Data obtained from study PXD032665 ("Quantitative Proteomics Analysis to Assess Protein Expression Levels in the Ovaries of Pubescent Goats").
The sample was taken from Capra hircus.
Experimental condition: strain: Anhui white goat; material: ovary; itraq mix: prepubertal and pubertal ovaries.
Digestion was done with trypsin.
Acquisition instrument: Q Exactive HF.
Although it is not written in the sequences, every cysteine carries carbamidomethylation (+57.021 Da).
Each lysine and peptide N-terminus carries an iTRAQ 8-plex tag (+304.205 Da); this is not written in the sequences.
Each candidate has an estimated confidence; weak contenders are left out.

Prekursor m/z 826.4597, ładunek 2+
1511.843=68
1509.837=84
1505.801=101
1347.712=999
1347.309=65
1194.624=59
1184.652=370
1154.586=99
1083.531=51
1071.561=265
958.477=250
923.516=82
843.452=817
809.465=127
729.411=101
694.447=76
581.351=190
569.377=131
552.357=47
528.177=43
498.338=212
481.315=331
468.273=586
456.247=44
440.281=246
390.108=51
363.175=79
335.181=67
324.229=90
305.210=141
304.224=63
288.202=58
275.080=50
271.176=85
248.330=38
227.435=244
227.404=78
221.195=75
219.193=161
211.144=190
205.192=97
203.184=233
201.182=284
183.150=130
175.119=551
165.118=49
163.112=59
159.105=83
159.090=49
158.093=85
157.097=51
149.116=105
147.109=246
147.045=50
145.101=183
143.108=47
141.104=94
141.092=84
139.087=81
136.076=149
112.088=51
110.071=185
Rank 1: YLLDNCAPLLR
P(correct): 99%
Error: -1.3 ppm
Intensity explained: 68%
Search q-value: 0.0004
Order not shown by the fragments: P8-L9
Fragment ions: b9-17 (1347.712); y7 (843.452); b1 (468.273); y1 (175.119); y10 (1184.652); y4-17 (481.315); y9 (1071.561); y8 (958.477); a1 (440.281); y4 (498.338); int. PL (211.144); b2 (581.351); immonium Y (136.076); tag ion (305.210); y5 (569.377); int. PL-28 (183.150); b4 (809.465); y6 (729.411); b7 (1154.586); int. PLL (324.229); y2-17 (271.176); y1-17 (158.093); b5 (923.516); b3 (694.447); y2 (288.202); immonium R-17 (112.088); b6 (1083.531); int. DNC (390.108); int. NC (275.080); y5-17 (552.357); int. LLDN (456.247)